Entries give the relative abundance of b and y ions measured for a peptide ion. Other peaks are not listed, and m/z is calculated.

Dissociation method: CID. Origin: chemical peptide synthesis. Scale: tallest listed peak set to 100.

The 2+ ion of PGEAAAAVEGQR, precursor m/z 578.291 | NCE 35
    1058.522 / 11% <y11>
    1001.501 / 10% <y10>
    981.464 / 4% <b11>
    872.458 / 31% <y9>
    853.405 / 2% <b10>
    801.421 / 60% <y8>
    796.384 / 19% <b9>
    730.384 / 100% <y7>
    667.341 / 20% <b8>
    659.347 / 85% <y6>
    588.310 / 52% <y5>
    568.273 / 39% <b7>
    529.765 / 3% <y11^2>
    501.254 / 4% <y10^2>
    497.235 / 31% <b6>
    489.242 / 44% <y4>
    426.198 / 27% <b5>
    360.199 / 30% <y3>
    355.161 / 34% <b4>
    303.178 / 3% <y2>
    284.124 / 28% <b3>
    175.119 / 2% <y1>

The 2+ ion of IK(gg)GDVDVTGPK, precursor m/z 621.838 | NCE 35
    1129.585 / 2% <y10>
    942.489 / 1% <b8>
    887.447 / 100% <y9>
    841.441 / 1% <b7>
    830.425 / 5% <y8>
    742.373 / 4% <b6>
    715.398 / 6% <y7>
    616.330 / 3% <y6>
    565.296 / 45% <y10^2>
    528.278 / 3% <b4>
    501.303 / 9% <y5>
    413.251 / 2% <b3>
    402.235 / 4% <y4>
    356.229 / 9% <b2>
    301.187 / 2% <y3>
    244.166 / 1% <y2>

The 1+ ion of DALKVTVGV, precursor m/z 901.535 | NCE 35
    786.508 / 7% <y8>
    784.456 / 21% <b8>
    727.435 / 100% <b7>
    715.471 / 4% <y7>
    628.366 / 25% <b6>
    602.387 / 6% <y6>
    527.319 / 45% <b5>
    428.250 / 28% <b4>
    300.155 / 4% <b3>

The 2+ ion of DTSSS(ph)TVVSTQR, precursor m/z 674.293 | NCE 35
    1173.467 / 1% <b11>
    1131.504 / 2% <y10>
    1045.409 / 2% <b10>
    1044.472 / 3% <y9>
    957.440 / 5% <y8>
    944.361 / 4% <b9>
    857.329 / 19% <b8>
    790.442 / 3% <y7>
    758.260 / 8% <b7>
    689.394 / 8% <y6>
    659.192 / 3% <b6>
    616.780 / 53% <y11^2>
    590.326 / 44% <y5>
    566.256 / 13% <y10^2>
    558.144 / 3% <b5>
    491.257 / 100% <y4>
    404.225 / 18% <y3>
    391.146 / 2% <b4>
    304.114 / 1% <b3>
    303.178 / 5% <y2>
    217.082 / 1% <b2>